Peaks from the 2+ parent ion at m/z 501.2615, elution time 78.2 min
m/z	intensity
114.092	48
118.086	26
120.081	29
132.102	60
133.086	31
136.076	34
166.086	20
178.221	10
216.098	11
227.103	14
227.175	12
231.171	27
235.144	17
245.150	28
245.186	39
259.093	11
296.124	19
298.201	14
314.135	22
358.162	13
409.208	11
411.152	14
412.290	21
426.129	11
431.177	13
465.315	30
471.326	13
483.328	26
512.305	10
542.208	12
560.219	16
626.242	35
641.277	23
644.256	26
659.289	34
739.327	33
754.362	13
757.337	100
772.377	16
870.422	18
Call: SQDPESLLL
How sure: toss-up, 60%
Competing matches: PESLENSIL (long shot, 35%)
The fragments do not clearly separate these candidates.
Measured neutral mass: 1000.508 Da
Peak identities (first sequence): {"y1-H2O": 114.09, "y1": 132.10, "b2": 216.10, "y2-H2O": 227.18, "y2": 245.19, "internal PES-H2O": 296.12, "internal PES": 314.14, "b4-NH3": 411.15, "b6-H2O": 626.24, "b6": 644.26, "b7-H2O": 739.33, "b7": 757.34, "b8": 870.42}

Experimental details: Source species: Homo sapiens. Recorded for this sample: extract: HLA-I bound peptides (immunoprecipitation). Measurement was carried out with no protease digestion. Setup: Orbitrap Fusion Lumos, HCD.